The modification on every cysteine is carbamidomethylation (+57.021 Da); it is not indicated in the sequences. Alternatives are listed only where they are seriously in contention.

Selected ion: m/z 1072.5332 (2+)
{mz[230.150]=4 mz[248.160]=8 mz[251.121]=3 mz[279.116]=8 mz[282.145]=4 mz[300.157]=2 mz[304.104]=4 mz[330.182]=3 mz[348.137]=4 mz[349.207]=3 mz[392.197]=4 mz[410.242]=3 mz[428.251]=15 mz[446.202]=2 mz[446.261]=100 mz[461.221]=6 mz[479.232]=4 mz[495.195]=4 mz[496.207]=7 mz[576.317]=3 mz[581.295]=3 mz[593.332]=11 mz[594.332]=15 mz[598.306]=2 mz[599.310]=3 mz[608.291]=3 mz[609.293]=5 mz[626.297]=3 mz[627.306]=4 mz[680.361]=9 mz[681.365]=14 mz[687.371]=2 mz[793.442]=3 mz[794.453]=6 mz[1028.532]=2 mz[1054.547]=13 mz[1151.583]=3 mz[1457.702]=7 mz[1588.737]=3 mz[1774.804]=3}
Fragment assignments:
m/z 680.361: y5
m/z 1457.702: y14
m/z 1588.737: y15 +M
m/z 1774.804: y16 +W
m/z 687.371: b5
Candidate: KLQWMGGGTFTGEALQYTR
How sure: 60%
Observed mass: 2143.052 Da

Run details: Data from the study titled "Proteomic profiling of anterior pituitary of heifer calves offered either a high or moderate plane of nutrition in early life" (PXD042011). Taxonomy: Bos taurus. Experimental condition: material: anterior pituitary; time: 21 weeks of age. Peptides were produced with trypsin as the protease. The measurements used Q Exactive HF as the mass spectrometer and HCD for fragmentation.